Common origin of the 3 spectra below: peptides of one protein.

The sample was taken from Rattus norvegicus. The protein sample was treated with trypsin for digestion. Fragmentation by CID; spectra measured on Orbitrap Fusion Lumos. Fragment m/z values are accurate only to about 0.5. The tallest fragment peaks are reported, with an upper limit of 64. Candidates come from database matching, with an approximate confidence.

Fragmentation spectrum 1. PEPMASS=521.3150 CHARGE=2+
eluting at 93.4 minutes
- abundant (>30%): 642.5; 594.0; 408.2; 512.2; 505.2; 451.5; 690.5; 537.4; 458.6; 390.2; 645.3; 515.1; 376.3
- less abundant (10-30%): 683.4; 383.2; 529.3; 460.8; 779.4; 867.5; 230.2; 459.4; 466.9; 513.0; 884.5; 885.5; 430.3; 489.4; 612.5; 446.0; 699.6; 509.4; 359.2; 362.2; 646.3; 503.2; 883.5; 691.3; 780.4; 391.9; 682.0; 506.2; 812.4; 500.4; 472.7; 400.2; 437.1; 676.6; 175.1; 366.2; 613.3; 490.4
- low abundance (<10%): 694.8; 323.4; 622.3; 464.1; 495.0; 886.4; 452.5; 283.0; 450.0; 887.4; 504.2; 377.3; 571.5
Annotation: {"175.1": "y1", "359.2": "b1", "383.2": "y3-NH3", "400.2": "y3", "430.3": "b2", "512.2": "parent-H2O 2+", "529.3": "b3", "642.5": "b4", "683.4": "y6", "867.5": "b6"}
Rank 1: (+229.16)-EAVLPQR
ID confidence: 90%

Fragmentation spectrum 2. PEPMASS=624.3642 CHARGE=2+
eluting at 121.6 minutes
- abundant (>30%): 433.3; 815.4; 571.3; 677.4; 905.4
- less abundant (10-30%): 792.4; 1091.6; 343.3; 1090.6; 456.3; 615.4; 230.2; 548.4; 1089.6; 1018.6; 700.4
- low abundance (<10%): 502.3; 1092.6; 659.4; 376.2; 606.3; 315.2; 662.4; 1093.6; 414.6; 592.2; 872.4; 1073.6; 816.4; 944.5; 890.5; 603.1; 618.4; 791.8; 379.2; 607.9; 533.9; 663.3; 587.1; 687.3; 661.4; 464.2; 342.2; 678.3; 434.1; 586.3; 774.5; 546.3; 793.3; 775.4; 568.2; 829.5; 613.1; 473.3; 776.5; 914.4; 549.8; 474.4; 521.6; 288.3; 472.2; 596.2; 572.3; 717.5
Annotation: {"315.2": "a1", "343.3": "b1", "376.2": "y1", "433.3": "y2", "434.1": "y2 isotope", "456.3": "b2", "548.4": "y3", "571.3": "b3", "572.3": "b3 isotope", "615.4": "parent-H2O 2+", "659.4": "y4-H2O", "677.4": "y4", "678.3": "y4 isotope", "700.4": "b4", "792.4": "y5", "793.3": "y5 isotope", "815.4": "b5", "816.4": "b5 isotope", "872.4": "b6", "905.4": "y6"}
Rank 1: (+229.16)-LLDEDGK(+229.16)
ID confidence: 99%

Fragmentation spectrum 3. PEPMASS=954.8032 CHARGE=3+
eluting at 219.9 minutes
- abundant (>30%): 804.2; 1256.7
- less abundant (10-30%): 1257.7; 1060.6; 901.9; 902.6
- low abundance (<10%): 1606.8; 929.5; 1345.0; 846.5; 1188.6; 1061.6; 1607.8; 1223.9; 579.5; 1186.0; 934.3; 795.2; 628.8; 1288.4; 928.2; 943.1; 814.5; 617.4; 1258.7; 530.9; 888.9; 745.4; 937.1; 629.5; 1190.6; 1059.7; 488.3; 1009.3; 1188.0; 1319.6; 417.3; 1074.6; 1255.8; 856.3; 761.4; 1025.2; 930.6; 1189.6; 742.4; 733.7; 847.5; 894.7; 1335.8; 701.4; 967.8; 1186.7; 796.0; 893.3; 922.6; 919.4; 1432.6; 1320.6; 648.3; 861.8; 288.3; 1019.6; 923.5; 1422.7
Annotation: {"288.3": "y2", "417.3": "y3", "488.3": "y4", "617.4": "y5", "701.4": "b5", "745.4": "y6", "804.2": "y14 2+", "814.5": "b6", "846.5": "y7", "847.5": "y7 isotope", "901.9": "y16 2+", "929.5": "b7", "930.6": "b7 isotope", "1025.2": "y18 2+", "1059.7": "b18 2+", "1060.6": "b8", "1061.6": "b8 isotope", "1074.6": "y9", "1188.0": "b20 2+", "1188.6": "y10", "1189.6": "y10 isotope", "1256.7": "b10", "1257.7": "b10 isotope", "1606.8": "y14", "1607.8": "y14 isotope"}
Rank 1: (+229.16)-ESGPTLDMPVPSSFNDITQEAELR
ID confidence: 99%

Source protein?
Beta-glucuronidase (Gusb, P06760).

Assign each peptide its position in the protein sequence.
ESGPTLDMPVPSSFNDITQEAELR (70-93), EAVLPQR (104-110), LLDEDGK (261-267).

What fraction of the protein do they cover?
In residues: 38 of 648, or 6%.